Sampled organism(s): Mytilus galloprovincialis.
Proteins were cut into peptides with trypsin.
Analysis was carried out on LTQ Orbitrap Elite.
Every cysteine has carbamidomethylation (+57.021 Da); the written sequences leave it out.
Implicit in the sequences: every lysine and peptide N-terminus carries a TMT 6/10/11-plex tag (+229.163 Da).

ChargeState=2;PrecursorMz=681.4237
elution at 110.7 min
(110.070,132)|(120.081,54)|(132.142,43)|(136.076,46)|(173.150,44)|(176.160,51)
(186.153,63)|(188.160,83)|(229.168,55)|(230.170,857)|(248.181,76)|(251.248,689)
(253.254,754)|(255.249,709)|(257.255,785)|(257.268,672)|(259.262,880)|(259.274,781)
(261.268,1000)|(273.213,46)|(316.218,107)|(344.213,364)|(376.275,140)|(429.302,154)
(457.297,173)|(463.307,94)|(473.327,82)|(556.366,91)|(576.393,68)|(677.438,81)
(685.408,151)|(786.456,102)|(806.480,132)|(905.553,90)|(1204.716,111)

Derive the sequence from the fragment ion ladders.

Neutral precursor mass: 1360.833 Da, from m/z 681.4237 at charge 2+.

y ladder from the C-terminus, baseline water + proton = 19.018:
y1 376.275: +357.257 = K(+229.16)
y2 463.307: +87.032 = S
y3 576.393: +113.086 = L/I
y4 677.438: +101.045 = T
y5 806.480: +129.042 = E
y6 905.553: +99.073 = V
The whole peptide (MH+) lies 456.29 above the last y ion, matching a gap consistent with A + R, or L/I + N, or Q + V, after taking off the terminal +229.16

We read the b series from the N-terminus, starting from a proton (1.007):
b1 344.213: +343.206 = N with the terminal +229.16
b2 457.297: +113.084 = L/I
b3 556.366: +99.069 = V
b4 685.408: +129.042 = E
b5 786.456: +101.048 = T
Last b ion to MH+ minus water: 557.37 = residues left unassigned

The match is the peptide NIVETLSK. Its calculated mass is 1360.833 Da. The ladders do not distinguish L from I.

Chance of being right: 0.99
Fragment annotation:
* 376.275 = y1
* 463.307 = y2
* 576.393 = y3
* 677.438 = y4
* 806.480 = y5
* 905.553 = y6
* 344.213 = b1
* 457.297 = b2
* 556.366 = b3
* 685.408 = b4
* 786.456 = b5
* 316.218 = a1
* 429.302 = a2
* 230.170 = whole tag